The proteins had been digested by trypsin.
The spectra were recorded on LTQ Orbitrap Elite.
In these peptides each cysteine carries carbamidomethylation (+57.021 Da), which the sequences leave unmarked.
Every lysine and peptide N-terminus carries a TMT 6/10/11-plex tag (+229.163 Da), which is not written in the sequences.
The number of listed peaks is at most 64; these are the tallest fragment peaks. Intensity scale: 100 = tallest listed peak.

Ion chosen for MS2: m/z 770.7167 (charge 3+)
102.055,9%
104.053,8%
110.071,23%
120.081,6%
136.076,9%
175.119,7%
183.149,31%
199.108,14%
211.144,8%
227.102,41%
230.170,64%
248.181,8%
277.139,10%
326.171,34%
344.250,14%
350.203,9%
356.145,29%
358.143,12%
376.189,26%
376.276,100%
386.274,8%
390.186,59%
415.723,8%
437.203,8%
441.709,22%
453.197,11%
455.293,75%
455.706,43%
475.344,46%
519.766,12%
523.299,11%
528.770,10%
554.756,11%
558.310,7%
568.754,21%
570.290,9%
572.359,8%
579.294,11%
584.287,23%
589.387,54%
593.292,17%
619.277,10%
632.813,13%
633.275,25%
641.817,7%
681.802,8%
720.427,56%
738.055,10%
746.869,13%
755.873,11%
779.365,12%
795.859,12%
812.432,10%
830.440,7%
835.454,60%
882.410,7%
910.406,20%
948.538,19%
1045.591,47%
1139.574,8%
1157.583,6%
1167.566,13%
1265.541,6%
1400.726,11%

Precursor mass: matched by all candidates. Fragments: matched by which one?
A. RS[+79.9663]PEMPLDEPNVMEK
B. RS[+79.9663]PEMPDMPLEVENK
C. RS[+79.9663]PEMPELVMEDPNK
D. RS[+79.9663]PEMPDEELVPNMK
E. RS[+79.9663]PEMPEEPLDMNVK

Select E (RS[+79.9663]PEMPEEPLDMNVK). The matched b and y ions number 8 for A, 8 for B, 9 for C, 8 for D and 20 for E.

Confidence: 0.99
Ions assigned:
* 102.06 = immonium E
* 104.05 = immonium M
* 183.15 = internal-PL-CO
* 199.11 = internal-PE-CO
* 211.14 = internal-PL
* 227.10 = internal-PE
* 230.17 = tag ion
* 277.14 = b2++
* 326.17 = internal-PLD
* 356.15 = internal-PEE
* 358.14 = internal-PEM
* 376.28 = y1
* 386.27 = b1
* 390.19 = b4++
* 453.20 = internal-PEEP
* 455.29 = b2-H3PO4
* 455.71 = b5++
* 475.34 = y2
* 519.77 = b7-H3PO4++
* 523.30 = y7++
* 568.75 = b7++
* 572.36 = y3-NH3
* 584.29 = b8-H3PO4++
* 589.39 = y3
* 632.81 = b9-H3PO4++
* 633.28 = b8++
* 681.80 = b9++
* 720.43 = y4
* 738.06 = p-H3PO4+++
* 746.87 = b11-H3PO4++
* 779.37 = b4
* 795.86 = b11++
* 812.43 = b5-H3PO4
* 835.45 = y5
* 882.41 = a5
* 910.41 = b5
* 948.54 = y6
* 1045.59 = y7
* 1167.57 = b8-H3PO4
* 1265.54 = b8
* 1400.73 = y10